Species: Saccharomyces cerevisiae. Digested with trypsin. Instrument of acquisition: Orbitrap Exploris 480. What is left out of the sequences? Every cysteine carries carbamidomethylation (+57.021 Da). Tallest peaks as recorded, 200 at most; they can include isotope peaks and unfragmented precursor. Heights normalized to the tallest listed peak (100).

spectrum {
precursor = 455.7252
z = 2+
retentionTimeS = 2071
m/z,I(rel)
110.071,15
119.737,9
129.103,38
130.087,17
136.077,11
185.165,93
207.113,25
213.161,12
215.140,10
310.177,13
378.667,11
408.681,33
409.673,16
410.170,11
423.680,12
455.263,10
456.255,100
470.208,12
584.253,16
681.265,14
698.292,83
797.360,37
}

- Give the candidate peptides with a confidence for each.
  * LVNNCYK 99%

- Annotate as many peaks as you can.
  y1-H2O 129.103, y1-NH3 130.087, imm Y 136.077, a2 185.165, b2 213.161, y2 310.177, y3 470.208, y4 584.253, y5-NH3 681.265, y5 698.292, y6 797.360

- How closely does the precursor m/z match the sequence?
  Error in ppm: -2.2 (calculated m/z 455.7262).

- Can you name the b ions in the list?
  b2.

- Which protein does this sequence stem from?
  Mitochondrial import inner membrane translocase subunit TIM10 (TIM10, P87108), residues 36 to 42.

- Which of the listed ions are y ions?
  y2, y3, y4, y5 and y6.